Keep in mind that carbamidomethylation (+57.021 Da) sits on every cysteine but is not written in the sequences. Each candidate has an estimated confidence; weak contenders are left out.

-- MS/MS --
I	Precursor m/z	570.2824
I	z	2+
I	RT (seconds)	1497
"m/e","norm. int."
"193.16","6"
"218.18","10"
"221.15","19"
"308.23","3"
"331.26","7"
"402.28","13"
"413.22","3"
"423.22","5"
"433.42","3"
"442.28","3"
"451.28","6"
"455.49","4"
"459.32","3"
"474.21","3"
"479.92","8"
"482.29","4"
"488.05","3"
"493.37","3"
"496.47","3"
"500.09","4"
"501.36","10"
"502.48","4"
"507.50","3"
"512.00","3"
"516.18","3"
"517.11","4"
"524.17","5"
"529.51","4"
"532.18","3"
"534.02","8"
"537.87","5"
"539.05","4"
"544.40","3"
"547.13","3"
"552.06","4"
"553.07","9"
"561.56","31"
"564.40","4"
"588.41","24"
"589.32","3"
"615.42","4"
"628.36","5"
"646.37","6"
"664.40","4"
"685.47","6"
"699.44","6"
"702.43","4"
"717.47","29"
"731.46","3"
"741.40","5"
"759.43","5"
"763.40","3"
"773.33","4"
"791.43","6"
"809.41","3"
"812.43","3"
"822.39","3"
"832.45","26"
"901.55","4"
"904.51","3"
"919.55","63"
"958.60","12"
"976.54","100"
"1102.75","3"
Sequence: YGSDESVAIAK
Probability correct: 99%
Alternative assignments: n/a
PTMs: none | Formula: C49H78N12O19 | Share of listed intensity explained: 69% | Bond coverage: 9 of 10 | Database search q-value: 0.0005 | Observed mass: 1138.550 Da | Order not shown by the fragments: A10-K11
Peak identities: 193.16 a(2), 218.18 y(2), 221.15 b(2), 308.23 b(3), 331.26 y(3), 402.28 y(4), 423.22 b(4), 501.36 y(5), 502.48 y(5) M+1, 561.56 precursor-H2O^2+, 588.41 y(6), 589.32 y(6) M+1, 699.44 y(7)-H2O, 717.47 y(7), 791.43 b(8)-H2O, 809.41 b(8), 832.45 y(8), 901.55 y(9)-H2O, 904.51 b(9)-H2O, 919.55 y(9), 958.60 y(10)-H2O, 976.54 y(10)

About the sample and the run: Sample conditions: run type: fraction series; organism: Candidatus Nanohaloarchaeum antarcticus with Halorubrum lacusprofundi (enrichment co-culture); material: cells (whole cell protein extract); extract: SDS-PAGE gel slice, in-gel trypsin digest; fraction: gel slice 175-315 kDa. The enzyme used for digestion was trypsin. The spectra were recorded on Orbitrap Fusion Lumos. Fragment tolerance: 0.5 m/z.